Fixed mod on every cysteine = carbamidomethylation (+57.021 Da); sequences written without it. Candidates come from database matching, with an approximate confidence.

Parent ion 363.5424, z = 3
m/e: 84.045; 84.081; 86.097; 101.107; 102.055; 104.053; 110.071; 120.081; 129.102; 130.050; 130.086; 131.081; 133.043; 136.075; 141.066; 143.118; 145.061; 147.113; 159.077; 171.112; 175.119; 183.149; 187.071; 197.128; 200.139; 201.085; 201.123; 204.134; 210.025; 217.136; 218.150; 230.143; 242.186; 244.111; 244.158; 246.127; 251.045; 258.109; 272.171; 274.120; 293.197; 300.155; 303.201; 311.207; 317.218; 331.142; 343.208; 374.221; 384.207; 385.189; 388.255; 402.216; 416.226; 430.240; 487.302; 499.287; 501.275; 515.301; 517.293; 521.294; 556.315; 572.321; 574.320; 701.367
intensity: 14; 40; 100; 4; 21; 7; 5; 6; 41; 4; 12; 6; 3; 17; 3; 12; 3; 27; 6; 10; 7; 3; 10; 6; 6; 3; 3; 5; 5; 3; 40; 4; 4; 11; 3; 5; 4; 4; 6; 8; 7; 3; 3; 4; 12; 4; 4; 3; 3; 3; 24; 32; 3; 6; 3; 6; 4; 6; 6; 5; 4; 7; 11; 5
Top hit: KLCLGEAVAK
Probability correct: 0.99
PTMs: only the fixed ones
Molecular formula: C47H85N13O14S
Theoretical neutral mass: 1087.6060 Da
Bonds covered: 8 of 9
Protein: Glycine--tRNA ligase, mitochondrial 1 (At1g29880, O23627)
Position in protein: 386-395
Taxon: Arabidopsis thaliana
Precursor neutral mass: 1087.605 Da
Stretches of unproven order: K1-L2
Peak annotations:
ion	m/z
imm(L/I)	86.097
y1-H2O	129.102
imm(K-NH3)	84.081
y2	218.150
b3	402.216
y1	147.113
y4	388.255
imm(E)	102.055
imm(E-H2O)	84.045
y3	317.218
y1-NH3	130.086
internal LG-CO	143.118
y6	574.320
internal GE	187.071
internal LG	171.112
internal LC	274.120
b5	572.321
internal GE-CO	159.077
y5	517.293
b4	515.301
y2-H2O	200.139
y5-H2O	499.287
b6	701.367
internal LC-CO	246.127
internal GEA	258.109
internal CLG	331.142
b2	242.186
a1	101.107
a3	374.221
b3-NH3	385.189
b3-H2O	384.207
imm(C(cam))	133.043
y2-NH3	201.123
a4	487.302
internal EA	201.085
internal LGE	300.155

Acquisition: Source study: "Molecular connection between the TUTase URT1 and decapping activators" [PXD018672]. The sample was prepared from Arabidopsis thaliana. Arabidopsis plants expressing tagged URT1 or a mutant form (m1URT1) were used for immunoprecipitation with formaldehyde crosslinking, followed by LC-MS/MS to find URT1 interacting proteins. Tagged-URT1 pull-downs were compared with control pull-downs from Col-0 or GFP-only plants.